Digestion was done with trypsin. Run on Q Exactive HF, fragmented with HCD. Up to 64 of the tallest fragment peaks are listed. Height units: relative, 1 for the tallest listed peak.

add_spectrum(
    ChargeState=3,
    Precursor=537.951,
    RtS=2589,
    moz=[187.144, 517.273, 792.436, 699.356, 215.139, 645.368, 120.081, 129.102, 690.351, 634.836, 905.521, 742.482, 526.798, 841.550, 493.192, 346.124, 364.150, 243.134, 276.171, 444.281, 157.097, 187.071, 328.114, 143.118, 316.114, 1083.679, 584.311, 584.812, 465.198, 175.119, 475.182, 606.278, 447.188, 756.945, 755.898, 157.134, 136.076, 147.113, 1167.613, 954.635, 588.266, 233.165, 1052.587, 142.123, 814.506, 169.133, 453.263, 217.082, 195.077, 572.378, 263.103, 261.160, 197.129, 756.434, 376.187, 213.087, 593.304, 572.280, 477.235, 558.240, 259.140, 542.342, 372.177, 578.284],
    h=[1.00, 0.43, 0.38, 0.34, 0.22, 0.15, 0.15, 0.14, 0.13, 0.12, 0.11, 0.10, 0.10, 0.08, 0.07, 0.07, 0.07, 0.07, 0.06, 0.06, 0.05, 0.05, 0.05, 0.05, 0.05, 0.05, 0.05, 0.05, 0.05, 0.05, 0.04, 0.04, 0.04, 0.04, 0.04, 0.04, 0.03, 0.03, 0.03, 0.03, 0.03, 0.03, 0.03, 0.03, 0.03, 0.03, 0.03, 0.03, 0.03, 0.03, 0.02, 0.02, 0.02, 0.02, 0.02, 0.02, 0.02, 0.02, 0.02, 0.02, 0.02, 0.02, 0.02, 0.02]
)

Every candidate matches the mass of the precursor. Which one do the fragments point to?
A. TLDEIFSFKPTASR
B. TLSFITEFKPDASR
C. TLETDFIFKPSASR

C, namely TLETDFIFKPSASR.

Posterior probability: 0.99
Interpreted peaks: 120.081 F immonium | 175.119 y1 | 187.144 a2 | 197.129 b2-H2O | 215.139 b2 | 217.082 internal TD | 233.165 internal FI-CO | 243.134 internal LE | 259.140 y5++ | 261.160 internal FI | 263.103 internal DF | 276.171 internal FK | 328.114 internal ETD-H2O | 346.124 internal ETD | 364.150 internal TDF | 376.187 internal DFI | 453.263 y8++ | 477.235 internal TDFI | 493.192 internal ETDF | 517.273 y5 | 526.798 y9++ | 584.311 y10++ | 584.812 y10++ M+1 | 634.836 y11++ | 645.368 y6 | 690.351 y12-H2O++ | 699.356 y12++ | 755.898 y13++ | 792.436 y7 | 905.521 y8 | 1052.587 y9 | 1167.613 y10
Probable co-eluting peptide: VGEEIEIVGIKPTVK (3+, m/z 537.65): 147.113 y1 | 157.097 b2 | 444.281 y4 | 572.378 y5 | 742.482 y7 | 841.550 y8 | 954.635 y9 | 1083.679 y10